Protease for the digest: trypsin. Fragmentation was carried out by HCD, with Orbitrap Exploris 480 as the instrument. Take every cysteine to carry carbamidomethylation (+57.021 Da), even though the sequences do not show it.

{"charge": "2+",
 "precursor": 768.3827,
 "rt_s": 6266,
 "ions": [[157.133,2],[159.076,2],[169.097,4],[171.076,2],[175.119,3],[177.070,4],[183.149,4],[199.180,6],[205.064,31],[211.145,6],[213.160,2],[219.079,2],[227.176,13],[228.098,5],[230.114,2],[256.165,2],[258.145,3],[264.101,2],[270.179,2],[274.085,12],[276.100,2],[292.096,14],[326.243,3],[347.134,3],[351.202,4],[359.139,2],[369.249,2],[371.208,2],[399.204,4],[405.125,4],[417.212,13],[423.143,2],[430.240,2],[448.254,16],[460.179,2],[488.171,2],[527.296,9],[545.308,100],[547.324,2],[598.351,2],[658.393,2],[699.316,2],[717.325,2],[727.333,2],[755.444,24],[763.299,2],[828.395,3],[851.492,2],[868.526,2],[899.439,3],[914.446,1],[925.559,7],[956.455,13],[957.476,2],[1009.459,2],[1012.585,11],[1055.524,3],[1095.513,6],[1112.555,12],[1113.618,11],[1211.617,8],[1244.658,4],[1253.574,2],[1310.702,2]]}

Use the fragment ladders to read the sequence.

Converting the precursor at m/z 768.3827 (2+) to neutral mass gives 1534.751 Da.

y series from the C-terminal end, starting value H2O + H+ (19.018):
y? 351.202: +332.184 = an unassigned stretch
y? 448.254: +97.052 = P
y? 545.308: +97.054 = P
y? 658.393: +113.085 = L/I
y? 755.444: +97.051 = P
y? 868.526: +113.082 = L/I
y? 925.559: +57.033 = G
y? 1012.585: +87.026 = S
y? 1113.618: +101.033 = T
y? 1244.658: +131.040 = M
Gap from the last y ion to MH+: 291.10 = an unassigned stretch

The b-ion series, read from the N-terminus, with a start of 1.007 (one proton):
b2 205.064: +204.057 = maybe G + M(+15.99); order not shown
b3 292.096: +87.032 = S
b4 423.143: +131.047 = M

Together the steps give (204.057 Da)SMTSGLPLPP(332.184 Da), with each open stretch written as its mass. I and L are not distinguished.

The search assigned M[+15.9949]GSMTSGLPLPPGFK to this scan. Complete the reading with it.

The gap of 204.057 is M[+15.9949]G, calculated 204.057.
The gap of 332.184 is GFK, calculated 332.185.
Calculated mass 1534.752 Da; observed 1534.751 Da.

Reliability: confident
Fragment matches: {"351.202": "y(3) +GFK", "448.254": "y(4) +P", "545.308": "y(5) +P", "658.393": "y(6) +L", "755.444": "y(7) +P", "868.526": "y(8) +L", "925.559": "y(9) +G", "1012.585": "y(10) +S", "1113.618": "y(11) +T", "1244.658": "y(12) +M", "205.064": "b(2) +M[+15.9949]G", "292.096": "b(3) +S", "423.143": "b(4) +M", "851.492": "y(8)-NH3", "228.098": "b(3)-CH4SO", "274.085": "b(3)-H2O", "359.139": "b(4)-CH4SO", "405.125": "b(4)-H2O", "717.325": "b(8)-CH4SO", "763.299": "b(8)-H2O", "177.070": "a(2)", "264.101": "a(3)", "183.149": "int(LP-CO)", "211.145": "int(LP)", "219.079": "int(SM)", "258.145": "int(SGL)", "276.100": "int(GSM)", "399.204": "int(PPGF)"}
Probably mixed in: ILVVGVGATGGYFGAR [z=2] - y(1) 175.119, b(2) 227.176, b(3) 326.243, y(8) 828.395, y(9) 899.439, y(10) 956.455, y(11) 1055.524, y(13) 1211.617